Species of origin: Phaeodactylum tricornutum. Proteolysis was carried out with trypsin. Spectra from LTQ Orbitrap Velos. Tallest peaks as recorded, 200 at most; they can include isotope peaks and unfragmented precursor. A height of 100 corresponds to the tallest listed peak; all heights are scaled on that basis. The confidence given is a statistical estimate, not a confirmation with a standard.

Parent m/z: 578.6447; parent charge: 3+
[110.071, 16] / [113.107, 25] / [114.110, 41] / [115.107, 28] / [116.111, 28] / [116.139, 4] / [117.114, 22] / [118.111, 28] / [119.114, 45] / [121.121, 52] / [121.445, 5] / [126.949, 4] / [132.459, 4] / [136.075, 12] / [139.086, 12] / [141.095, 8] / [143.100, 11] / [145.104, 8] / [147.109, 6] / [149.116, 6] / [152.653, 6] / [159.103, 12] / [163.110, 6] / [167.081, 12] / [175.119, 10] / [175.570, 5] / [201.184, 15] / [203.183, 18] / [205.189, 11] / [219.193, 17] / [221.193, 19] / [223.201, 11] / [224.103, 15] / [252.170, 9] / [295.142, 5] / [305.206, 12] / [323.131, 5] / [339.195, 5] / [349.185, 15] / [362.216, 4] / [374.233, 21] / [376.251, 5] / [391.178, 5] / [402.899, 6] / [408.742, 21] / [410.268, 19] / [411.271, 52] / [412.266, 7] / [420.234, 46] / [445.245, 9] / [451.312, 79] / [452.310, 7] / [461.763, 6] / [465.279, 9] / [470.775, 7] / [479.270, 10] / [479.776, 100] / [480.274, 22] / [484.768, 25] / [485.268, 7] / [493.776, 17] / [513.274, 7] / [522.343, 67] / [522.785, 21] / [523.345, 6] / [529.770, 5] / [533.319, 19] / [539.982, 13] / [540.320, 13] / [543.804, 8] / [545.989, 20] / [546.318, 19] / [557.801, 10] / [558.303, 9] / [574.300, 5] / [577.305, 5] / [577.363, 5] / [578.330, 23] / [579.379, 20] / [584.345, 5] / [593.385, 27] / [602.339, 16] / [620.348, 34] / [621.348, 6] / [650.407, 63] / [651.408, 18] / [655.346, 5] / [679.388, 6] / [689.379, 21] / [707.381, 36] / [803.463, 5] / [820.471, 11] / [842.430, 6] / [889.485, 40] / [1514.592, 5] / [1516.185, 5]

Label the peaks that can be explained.
451.312	y1
522.343	y2
593.385	y3
650.407	y4
374.233	y5++
420.234	b1
533.319	b2
620.348	b3
707.381	b4
820.471	b5
408.742	y6-H3PO4++
465.279	y7-H3PO4++
602.339	b3-H2O
889.485	b6-H3PO4
679.388	a4
545.989	prec-H3PO4+++
113.107	tag reporter
114.110	tag reporter
115.107	tag reporter
116.111	tag reporter
117.114	tag reporter
118.111	tag reporter
119.114	tag reporter
121.121	tag reporter
523.345	y2 isotope
621.348	b3 isotope
651.408	y4 isotope

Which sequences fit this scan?
(+304.21)-DLSSIS(+79.97)PGAAK(+304.21), almost certain, 99%

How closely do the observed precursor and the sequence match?
Against the calculated m/z of 578.6480, the error is -5.7 ppm.